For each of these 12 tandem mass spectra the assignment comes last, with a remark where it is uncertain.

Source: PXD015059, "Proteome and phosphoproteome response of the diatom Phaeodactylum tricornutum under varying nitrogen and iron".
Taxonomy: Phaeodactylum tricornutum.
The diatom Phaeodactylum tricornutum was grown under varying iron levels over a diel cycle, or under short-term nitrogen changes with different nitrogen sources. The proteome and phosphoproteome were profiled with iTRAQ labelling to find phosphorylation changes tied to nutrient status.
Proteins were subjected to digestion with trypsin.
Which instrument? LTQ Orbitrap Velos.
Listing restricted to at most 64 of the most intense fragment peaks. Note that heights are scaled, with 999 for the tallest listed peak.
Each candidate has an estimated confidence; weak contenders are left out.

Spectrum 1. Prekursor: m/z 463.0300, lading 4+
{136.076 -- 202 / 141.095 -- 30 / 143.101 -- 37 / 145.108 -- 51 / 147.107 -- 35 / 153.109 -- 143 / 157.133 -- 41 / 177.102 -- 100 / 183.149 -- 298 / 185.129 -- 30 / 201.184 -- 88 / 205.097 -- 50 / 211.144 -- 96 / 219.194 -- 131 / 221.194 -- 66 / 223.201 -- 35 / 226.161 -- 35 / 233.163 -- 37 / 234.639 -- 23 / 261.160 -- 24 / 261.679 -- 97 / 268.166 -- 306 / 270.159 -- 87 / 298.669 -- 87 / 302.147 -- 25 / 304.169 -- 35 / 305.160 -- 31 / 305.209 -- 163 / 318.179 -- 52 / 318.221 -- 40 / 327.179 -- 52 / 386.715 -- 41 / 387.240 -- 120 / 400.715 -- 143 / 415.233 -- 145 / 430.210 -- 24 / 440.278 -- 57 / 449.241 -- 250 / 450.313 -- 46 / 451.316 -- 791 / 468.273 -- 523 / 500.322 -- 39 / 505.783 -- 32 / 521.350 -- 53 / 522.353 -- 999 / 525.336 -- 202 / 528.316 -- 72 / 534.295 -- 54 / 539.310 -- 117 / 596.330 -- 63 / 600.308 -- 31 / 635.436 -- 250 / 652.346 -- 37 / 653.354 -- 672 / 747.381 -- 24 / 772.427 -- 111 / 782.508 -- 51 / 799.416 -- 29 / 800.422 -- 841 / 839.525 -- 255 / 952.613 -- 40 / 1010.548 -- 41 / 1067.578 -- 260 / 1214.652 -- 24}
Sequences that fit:
#1 (+304.21)-YAGGFPIGFLAK(+304.21), 90%
Peak assignments:
136.076  immonium Y
157.133  int. LA-CO
177.102  int. GF-CO
183.149  int. PI-CO
185.129  int. LA
205.097  int. GF
211.144  int. PI
226.161  y1++
233.163  int. FL-CO
261.160  int. FL
261.679  y2++
268.166  int. PIG
302.147  int. GFP
305.209  intact tag
318.179  int. IGF
318.221  y3++
415.233  int. GFPI
440.278  a1
451.316  y1
468.273  b1
522.353  y2
525.336  y7++
528.316  int. PIGFL
539.310  b2
596.330  b3
635.436  y3
653.354  b4
772.427  a5
782.508  y4
800.422  b5
839.525  y5
952.613  y6
1010.548  b7
1067.578  b8
1214.652  b9

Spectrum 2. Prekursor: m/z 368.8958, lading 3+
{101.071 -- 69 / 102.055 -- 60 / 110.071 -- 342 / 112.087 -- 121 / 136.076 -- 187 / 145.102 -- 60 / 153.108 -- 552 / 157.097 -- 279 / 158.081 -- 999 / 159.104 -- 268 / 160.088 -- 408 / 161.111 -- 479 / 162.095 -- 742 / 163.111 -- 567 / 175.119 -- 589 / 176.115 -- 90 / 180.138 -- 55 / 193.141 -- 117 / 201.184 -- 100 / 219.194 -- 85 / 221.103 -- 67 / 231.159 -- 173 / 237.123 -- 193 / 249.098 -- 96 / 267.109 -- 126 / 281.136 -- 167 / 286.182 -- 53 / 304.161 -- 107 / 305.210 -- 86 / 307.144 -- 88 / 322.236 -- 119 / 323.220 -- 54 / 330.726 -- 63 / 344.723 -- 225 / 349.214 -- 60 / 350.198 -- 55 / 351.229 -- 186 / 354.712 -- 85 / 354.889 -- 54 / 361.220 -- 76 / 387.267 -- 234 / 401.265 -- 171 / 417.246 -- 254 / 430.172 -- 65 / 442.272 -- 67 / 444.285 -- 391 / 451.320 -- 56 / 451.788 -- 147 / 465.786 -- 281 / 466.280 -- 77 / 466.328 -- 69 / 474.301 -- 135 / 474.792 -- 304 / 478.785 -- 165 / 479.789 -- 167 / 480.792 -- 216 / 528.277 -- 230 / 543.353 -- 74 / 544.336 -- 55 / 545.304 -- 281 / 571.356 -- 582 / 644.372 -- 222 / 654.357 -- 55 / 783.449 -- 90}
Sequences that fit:
#1 (+304.21)-AALQIER, 75%
#2 (+304.21)-AALQLER, 15%
The I/L forms fit the peaks equally well.
Peak assignments (top candidate):
101.071  immonium Q
102.055  immonium E
112.087  immonium R-NH3
175.119  y1
304.161  y2
305.210  intact tag
417.246  y3
528.277  y4-NH3
545.304  y4

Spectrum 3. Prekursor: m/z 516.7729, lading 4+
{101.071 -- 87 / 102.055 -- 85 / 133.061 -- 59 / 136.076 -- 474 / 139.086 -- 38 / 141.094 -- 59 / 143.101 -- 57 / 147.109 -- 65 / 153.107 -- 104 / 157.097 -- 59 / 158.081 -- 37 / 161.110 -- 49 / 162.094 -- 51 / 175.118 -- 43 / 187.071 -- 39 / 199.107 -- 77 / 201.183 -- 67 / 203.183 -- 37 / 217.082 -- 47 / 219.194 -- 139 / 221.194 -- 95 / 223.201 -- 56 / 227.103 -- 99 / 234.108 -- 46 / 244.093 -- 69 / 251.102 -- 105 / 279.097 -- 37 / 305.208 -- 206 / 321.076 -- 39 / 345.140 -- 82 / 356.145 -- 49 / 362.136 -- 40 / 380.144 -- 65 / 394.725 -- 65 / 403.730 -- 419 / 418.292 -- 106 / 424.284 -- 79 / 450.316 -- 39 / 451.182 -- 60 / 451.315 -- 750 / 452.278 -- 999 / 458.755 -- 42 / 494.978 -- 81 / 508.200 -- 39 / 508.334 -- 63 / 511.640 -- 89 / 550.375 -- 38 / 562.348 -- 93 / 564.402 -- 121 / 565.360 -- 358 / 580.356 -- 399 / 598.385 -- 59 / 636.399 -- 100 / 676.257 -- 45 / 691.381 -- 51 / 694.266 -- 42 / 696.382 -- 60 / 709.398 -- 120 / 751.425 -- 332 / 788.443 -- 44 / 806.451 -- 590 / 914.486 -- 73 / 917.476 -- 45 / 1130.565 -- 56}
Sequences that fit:
#1 (+304.21)-FIADYTDQPEEK(+304.21), 99%
Peak assignments:
101.071  immonium Q
102.055  immonium E
136.076  immonium Y
187.071  int. AD
199.107  int. PE-CO
217.082  int. TD
227.103  int. PE
244.093  int. DQ
251.102  int. DY-CO
279.097  int. DY
305.208  intact tag
345.140  int. TDQ
356.145  int. PEE
380.144  int. DYT
394.725  y4-H2O++
403.730  y4++
424.284  a1
451.182  int. ADYT
451.315  y1
452.278  b1
458.755  y5-H2O++
508.200  int. YTDQ
562.348  y2-H2O
565.360  b2
580.356  y2
636.399  b3
709.398  y3
751.425  b4
788.443  y4-H2O
806.451  y4
914.486  b5
917.476  y5-NH3
1130.565  b7

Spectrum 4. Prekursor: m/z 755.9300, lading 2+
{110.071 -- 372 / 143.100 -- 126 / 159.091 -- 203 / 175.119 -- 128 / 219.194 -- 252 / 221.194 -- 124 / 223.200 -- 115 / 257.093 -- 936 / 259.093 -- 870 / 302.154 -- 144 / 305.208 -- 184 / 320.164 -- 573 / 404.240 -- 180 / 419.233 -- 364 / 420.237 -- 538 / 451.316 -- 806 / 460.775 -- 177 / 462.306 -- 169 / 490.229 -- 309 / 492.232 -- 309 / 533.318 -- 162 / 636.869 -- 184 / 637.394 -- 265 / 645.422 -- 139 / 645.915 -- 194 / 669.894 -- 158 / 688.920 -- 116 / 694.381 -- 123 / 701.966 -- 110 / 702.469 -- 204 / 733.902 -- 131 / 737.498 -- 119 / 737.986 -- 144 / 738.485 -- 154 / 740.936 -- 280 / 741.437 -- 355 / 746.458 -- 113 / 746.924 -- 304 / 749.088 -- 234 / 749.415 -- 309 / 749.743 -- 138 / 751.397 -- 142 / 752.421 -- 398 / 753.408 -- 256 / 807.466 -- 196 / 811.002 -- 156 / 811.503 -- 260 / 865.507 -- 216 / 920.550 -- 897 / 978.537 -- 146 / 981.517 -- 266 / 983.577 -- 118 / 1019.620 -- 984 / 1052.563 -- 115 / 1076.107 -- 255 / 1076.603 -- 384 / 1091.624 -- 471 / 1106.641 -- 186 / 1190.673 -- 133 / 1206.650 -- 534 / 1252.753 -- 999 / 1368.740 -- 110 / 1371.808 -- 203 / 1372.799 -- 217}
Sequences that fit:
#1 (+304.21)-DLSTLQNLFR, 90%
Peak assignments:
175.119  y1
420.237  b1
533.318  b2
746.924  parent-H2O++
978.537  y8
1076.603  b7
1091.624  y9

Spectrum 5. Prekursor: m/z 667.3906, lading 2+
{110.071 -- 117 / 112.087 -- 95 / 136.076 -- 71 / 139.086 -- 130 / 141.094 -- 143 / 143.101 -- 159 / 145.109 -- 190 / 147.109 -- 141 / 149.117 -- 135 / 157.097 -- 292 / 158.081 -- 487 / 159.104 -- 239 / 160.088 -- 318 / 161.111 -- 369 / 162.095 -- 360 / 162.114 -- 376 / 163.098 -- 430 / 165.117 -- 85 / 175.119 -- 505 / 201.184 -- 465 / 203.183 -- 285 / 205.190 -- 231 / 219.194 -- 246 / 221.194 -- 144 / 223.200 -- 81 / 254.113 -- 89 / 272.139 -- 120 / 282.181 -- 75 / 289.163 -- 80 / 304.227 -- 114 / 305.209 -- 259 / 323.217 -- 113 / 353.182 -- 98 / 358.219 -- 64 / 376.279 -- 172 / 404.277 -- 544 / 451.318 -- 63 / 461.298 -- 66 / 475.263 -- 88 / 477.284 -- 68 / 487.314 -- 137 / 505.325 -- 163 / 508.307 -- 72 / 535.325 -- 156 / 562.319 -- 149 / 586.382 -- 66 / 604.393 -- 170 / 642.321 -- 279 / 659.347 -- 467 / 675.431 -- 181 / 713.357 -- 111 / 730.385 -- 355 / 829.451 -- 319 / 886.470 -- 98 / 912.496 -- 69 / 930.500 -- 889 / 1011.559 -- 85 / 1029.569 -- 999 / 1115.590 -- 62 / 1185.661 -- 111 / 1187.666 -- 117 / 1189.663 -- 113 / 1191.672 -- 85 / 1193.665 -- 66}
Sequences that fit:
#1 (+304.21)-VTVAPSSVNR, 99%
Peak assignments:
112.087  immonium R-NH3
175.119  y1
272.139  y2-NH3
289.163  y2
404.277  b1
475.263  y4
487.314  b2-H2O
505.325  b2
586.382  b3-H2O
604.393  b3
642.321  y6-NH3
659.347  y6
675.431  b4
713.357  y7-NH3
730.385  y7
829.451  y8
912.496  y9-H2O
930.500  y9

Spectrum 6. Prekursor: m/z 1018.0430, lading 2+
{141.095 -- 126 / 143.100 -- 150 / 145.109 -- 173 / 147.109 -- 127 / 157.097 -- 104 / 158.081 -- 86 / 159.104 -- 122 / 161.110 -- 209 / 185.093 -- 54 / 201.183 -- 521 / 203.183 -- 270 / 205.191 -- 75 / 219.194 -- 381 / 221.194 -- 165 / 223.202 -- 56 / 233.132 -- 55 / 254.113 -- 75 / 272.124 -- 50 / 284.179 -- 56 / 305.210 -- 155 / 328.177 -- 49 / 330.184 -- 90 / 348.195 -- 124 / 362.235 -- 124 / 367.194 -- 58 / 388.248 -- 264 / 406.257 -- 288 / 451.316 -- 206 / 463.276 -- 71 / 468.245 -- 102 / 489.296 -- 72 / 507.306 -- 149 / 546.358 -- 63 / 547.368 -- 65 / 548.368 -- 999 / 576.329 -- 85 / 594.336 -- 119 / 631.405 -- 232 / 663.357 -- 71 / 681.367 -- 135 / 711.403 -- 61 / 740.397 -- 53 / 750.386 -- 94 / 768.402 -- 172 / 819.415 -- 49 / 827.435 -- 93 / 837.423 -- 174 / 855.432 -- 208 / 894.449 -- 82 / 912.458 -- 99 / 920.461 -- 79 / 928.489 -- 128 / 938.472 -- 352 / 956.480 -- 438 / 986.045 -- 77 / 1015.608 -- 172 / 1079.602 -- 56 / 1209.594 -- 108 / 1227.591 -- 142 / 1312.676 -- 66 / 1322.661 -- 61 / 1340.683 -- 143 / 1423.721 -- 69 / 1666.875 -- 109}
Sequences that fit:
#1 (+304.21)-TTSSSSTPSSLM(+15.99)PK(+304.21), 99%
Peak assignments:
157.097  int. PS-CO
185.093  int. PS
254.113  int. PSS-H2O
272.124  int. PSS
305.210  intact tag
406.257  b1
451.316  y1
489.296  b2-H2O
507.306  b2
548.368  y2
576.329  b3-H2O
594.336  b3
631.405  y3-CH4SO
663.357  b4-H2O
681.367  b4
750.386  b5-H2O
768.402  b5
827.435  a6
837.423  b6-H2O
855.432  b6
928.489  a7
938.472  b7-H2O
956.480  b7
986.045  parent-CH4SO++
1015.608  y7-CH4SO
1079.602  y7
1209.594  b10-H2O
1227.591  b10
1312.676  a11
1322.661  b11-H2O
1340.683  b11
1423.721  y11-H2O

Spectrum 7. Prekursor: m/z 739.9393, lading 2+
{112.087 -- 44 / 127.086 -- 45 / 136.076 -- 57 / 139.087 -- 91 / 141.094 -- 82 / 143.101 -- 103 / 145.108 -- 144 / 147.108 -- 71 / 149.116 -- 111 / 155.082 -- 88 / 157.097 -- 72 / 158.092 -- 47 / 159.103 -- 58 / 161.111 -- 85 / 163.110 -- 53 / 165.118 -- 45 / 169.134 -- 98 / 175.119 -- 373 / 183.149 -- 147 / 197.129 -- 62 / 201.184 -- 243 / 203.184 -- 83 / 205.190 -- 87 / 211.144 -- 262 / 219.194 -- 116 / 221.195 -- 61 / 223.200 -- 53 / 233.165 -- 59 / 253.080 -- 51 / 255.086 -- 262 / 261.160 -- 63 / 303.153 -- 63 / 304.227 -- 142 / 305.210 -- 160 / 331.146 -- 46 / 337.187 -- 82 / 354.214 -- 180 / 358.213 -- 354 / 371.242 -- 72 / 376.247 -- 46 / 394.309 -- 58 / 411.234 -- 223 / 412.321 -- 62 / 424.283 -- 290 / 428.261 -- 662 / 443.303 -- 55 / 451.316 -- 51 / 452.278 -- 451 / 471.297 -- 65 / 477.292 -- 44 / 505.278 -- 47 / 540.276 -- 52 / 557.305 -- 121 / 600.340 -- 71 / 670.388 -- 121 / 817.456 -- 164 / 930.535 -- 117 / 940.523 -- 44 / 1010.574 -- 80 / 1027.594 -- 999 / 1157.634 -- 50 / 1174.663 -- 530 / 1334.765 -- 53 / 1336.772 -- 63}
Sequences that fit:
#1 (+304.21)-FPLFLEGPVR, 99%
Peak assignments:
112.087  immonium R-NH3
127.086  int. GP-CO
155.082  int. GP
158.092  y1-NH3
169.134  int. PV-CO
175.119  y1
183.149  int. PL-CO
197.129  int. PV
211.144  int. PL
233.165  int. LF-CO
261.160  int. LF
305.210  intact tag
354.214  y3-NH3
358.213  int. PLF
371.242  y3
411.234  y4-NH3
424.283  a1
428.261  y4
452.278  b1
471.297  int. PLFL
540.276  y5-NH3
557.305  y5
600.340  int. PLFLE
670.388  y6
817.456  y7
930.535  y8
1010.574  y9-NH3
1027.594  y9

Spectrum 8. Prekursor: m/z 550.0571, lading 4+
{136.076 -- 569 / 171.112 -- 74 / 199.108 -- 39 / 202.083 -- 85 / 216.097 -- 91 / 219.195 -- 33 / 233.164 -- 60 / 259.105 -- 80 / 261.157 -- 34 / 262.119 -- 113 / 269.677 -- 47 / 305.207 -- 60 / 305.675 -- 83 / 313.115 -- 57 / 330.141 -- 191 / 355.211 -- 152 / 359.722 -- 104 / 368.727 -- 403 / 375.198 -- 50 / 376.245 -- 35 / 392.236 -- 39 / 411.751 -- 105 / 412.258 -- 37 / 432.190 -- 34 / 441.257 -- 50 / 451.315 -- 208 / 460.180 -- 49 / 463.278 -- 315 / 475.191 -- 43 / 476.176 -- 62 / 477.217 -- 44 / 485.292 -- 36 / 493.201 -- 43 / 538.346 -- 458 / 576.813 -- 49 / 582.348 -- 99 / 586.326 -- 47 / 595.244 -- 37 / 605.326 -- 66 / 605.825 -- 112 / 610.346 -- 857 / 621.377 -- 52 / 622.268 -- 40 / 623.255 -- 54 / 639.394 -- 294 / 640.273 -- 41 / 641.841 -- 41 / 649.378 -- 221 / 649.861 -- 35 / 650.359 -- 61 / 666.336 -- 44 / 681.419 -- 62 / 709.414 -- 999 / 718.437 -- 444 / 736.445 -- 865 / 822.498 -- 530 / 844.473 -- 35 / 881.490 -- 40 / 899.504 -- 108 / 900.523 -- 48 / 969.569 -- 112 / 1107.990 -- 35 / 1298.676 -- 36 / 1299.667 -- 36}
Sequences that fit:
#1 (+304.21)-SAFVLFNSGAYPTSK(+304.21), 99%
Peak assignments:
136.076  immonium Y
171.112  int. PT-CO
199.108  int. PT
202.083  int. NS
216.097  int. SGA
233.164  int. LF-CO
261.157  int. LF
262.119  int. FN
269.677  y2++
330.141  int. NSGA
359.722  y4-H2O++
368.727  y4++
375.198  int. LFN
441.257  y5-H2O++
451.315  y1
463.278  b2
538.346  y2
582.348  a3
610.346  b3
621.377  y3-H2O
639.394  y3
681.419  a4
709.414  b4
718.437  y4-H2O
736.445  y4
822.498  b5
881.490  y5-H2O
899.504  y5
969.569  b6

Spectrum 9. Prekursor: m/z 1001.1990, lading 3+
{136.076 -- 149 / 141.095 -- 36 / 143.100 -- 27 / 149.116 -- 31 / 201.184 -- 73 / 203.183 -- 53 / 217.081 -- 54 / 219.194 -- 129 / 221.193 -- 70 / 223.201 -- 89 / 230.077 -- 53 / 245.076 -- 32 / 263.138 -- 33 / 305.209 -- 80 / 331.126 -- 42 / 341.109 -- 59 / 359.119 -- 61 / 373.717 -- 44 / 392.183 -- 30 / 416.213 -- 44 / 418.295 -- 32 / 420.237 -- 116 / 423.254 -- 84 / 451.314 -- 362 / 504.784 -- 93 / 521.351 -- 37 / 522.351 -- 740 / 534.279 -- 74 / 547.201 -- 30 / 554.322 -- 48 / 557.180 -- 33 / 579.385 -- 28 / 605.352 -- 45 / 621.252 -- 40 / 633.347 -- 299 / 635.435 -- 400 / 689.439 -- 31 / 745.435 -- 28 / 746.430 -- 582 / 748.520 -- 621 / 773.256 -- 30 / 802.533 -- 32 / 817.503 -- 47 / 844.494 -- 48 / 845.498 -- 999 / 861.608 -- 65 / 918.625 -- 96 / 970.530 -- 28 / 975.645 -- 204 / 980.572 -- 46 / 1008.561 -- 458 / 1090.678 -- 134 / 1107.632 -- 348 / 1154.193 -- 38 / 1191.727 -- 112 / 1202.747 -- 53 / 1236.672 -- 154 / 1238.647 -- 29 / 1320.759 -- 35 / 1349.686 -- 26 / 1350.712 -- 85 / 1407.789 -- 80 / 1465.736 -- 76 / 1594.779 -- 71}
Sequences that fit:
#1 (+304.21)-DNVLVYVENDESETDGGILIAK(+304.21), 99%
Peak assignments:
136.076  immonium Y
217.081  int. ES
230.077  int. ND
245.076  int. DE
263.138  int. VY
305.209  intact tag
341.109  int. END-H2O
359.119  int. END
420.237  b1
451.314  y1
522.351  y2
534.279  b2
605.352  a3
633.347  b3
635.435  y3
746.430  b4
748.520  y4
817.503  a5
845.498  b5
861.608  y5
918.625  y6
975.645  y7
980.572  a6
1008.561  b6
1090.678  y8
1107.632  b7
1191.727  y9
1236.672  b8
1320.759  y10
1350.712  b9
1407.789  y11
1465.736  b10
1594.779  b11

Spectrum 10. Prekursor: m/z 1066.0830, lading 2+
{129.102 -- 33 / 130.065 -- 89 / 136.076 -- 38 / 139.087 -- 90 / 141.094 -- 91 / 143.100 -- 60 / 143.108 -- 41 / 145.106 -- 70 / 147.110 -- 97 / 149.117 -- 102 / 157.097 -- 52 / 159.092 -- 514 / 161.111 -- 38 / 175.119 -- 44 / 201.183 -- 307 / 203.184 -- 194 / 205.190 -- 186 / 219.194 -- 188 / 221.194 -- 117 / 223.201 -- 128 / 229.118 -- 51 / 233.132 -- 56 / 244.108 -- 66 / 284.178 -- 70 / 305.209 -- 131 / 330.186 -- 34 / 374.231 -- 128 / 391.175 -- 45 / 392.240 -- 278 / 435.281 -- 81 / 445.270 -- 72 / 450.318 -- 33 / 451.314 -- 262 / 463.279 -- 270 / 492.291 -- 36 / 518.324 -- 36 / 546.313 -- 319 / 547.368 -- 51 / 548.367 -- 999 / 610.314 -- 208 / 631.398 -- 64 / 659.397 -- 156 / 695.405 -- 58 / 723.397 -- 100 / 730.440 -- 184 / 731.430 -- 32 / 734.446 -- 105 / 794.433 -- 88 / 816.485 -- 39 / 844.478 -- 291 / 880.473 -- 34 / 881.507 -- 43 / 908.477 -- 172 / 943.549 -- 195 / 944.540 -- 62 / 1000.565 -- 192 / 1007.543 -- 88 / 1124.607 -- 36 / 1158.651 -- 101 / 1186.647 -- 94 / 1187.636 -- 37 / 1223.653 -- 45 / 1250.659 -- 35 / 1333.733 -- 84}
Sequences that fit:
#1 (+304.21)-SAM(+15.99)LANVGWFWPK(+304.21), 99%
Peak assignments:
129.102  int. VG-CO
157.097  int. VG
159.092  immonium W
244.108  int. GW
305.209  intact tag
391.175  int. GWF
392.240  b1
435.281  a2
445.270  b2-H2O
451.314  y1
463.279  b2
546.313  b3-CH4SO
548.367  y2
610.314  b3
659.397  b4-CH4SO
695.405  a4
723.397  b4
730.440  b5-CH4SO
734.446  y3
794.433  b5
844.478  b6-CH4SO
881.507  y4
908.477  b6
943.549  b7-CH4SO
1000.565  b8-CH4SO
1007.543  b7
1124.607  y6
1186.647  b9-CH4SO

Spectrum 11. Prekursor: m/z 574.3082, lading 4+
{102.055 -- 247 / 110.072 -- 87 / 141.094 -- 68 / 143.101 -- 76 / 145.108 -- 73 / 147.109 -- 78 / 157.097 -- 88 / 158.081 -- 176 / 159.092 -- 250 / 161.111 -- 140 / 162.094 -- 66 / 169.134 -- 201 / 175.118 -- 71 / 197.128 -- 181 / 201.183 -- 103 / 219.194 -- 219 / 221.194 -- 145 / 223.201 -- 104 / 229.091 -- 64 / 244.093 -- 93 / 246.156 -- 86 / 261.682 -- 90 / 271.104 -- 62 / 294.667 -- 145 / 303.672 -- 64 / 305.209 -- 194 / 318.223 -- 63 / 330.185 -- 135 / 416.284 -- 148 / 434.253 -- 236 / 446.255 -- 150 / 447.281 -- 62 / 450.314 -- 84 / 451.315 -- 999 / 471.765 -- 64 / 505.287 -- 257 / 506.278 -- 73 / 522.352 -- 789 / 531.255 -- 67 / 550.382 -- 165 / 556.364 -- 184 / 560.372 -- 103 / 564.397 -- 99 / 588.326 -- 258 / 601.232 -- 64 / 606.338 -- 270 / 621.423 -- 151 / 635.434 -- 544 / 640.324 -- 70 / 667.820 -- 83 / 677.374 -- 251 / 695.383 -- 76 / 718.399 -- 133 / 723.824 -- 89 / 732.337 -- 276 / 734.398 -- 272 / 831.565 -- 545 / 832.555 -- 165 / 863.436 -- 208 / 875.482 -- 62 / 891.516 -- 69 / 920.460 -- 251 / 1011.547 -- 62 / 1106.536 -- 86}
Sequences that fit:
#1 (+304.21)-EATAGEGWNNEPVLAK(+304.21), 99%
Peak assignments:
102.055  immonium E
159.092  immonium W
169.134  int. PV-CO
197.128  int. PV
229.091  int. NN
244.093  int. NE
261.682  y2++
305.209  intact tag
318.223  y3++
416.284  y5++
434.253  b1
451.315  y1
505.287  b2
522.352  y2
588.326  b3-H2O
606.338  b3
635.434  y3
677.374  b4
734.398  b5
831.565  y5
863.436  b6
920.460  b7
1106.536  b8

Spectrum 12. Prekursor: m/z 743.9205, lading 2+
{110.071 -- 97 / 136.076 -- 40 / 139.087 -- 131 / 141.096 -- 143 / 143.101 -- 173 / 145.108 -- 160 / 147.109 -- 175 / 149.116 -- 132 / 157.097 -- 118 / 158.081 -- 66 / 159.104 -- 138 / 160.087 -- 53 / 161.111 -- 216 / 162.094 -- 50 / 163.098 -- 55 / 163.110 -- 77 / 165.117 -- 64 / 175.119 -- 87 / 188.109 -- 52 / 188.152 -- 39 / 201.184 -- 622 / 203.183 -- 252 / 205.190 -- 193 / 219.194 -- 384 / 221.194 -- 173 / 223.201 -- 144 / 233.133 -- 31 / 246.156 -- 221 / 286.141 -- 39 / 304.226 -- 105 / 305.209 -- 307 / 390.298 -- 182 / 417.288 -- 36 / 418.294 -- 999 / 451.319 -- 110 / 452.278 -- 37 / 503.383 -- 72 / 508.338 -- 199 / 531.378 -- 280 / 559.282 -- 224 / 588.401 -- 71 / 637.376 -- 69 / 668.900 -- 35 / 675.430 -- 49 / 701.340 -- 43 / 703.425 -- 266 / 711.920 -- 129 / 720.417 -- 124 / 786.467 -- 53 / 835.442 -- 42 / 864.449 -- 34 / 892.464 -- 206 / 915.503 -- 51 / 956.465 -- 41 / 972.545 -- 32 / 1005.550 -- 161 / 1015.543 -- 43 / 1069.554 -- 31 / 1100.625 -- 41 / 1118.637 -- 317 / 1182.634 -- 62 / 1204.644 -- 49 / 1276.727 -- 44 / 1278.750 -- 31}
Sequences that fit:
#1 (+304.21)-LIGDM(+15.99)EGK(+304.21), 99%
Peak assignments:
286.141  int. IGD
305.209  intact tag
390.298  a1
418.294  b1
451.319  y1
503.383  a2
508.338  y2
531.378  b2
588.401  b3
637.376  y3
675.430  a4
703.425  b4
711.920  parent-CH4SO++
720.417  y4-CH4SO
786.467  b5-CH4SO
835.442  y5-CH4SO
892.464  y6-CH4SO
915.503  b6-CH4SO
956.465  y6
1005.550  y7-CH4SO
1069.554  y7